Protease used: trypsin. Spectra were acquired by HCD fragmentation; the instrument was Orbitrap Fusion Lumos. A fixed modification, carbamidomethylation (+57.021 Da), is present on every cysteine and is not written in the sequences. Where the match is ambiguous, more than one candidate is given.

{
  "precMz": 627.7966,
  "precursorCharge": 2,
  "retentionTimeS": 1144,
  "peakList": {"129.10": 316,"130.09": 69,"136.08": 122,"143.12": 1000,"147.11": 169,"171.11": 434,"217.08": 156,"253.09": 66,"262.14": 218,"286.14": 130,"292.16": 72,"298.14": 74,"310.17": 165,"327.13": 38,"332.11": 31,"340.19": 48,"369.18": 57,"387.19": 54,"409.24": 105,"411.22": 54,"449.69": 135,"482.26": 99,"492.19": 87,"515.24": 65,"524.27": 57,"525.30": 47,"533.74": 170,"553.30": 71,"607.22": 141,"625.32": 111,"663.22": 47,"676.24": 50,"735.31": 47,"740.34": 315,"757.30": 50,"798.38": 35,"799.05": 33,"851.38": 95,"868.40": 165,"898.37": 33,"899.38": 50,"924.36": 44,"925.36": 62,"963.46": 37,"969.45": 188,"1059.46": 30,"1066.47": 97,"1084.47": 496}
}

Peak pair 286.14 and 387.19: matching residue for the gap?
The peaks are 101.05 apart, matching threonine (T) with residue mass 101.05.

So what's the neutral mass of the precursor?
From (m/z − 1.00728) × 2 we get 1253.579 Da.

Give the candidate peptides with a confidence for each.
AVDTQDTDVYK
Probability: 99%

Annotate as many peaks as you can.
147.11 -> y1, 310.17 -> y2, 409.24 -> y3, 524.27 -> y4, 625.32 -> y5, 740.34 -> y6, 868.40 -> y7, 969.45 -> y8, 1084.47 -> y9, 171.11 -> b2, 286.14 -> b3, 387.19 -> b4, 515.24 -> b5, 129.10 -> y1-H2O, 130.09 -> y1-NH3, 292.16 -> y2-H2O, 851.38 -> y7-NH3, 1066.47 -> y9-H2O, 533.74 -> y9-H2O++, 369.18 -> b4-H2O, 143.12 -> a2, 217.08 -> internal-DT, 332.11 -> internal-DTD, 136.08 -> imm. Y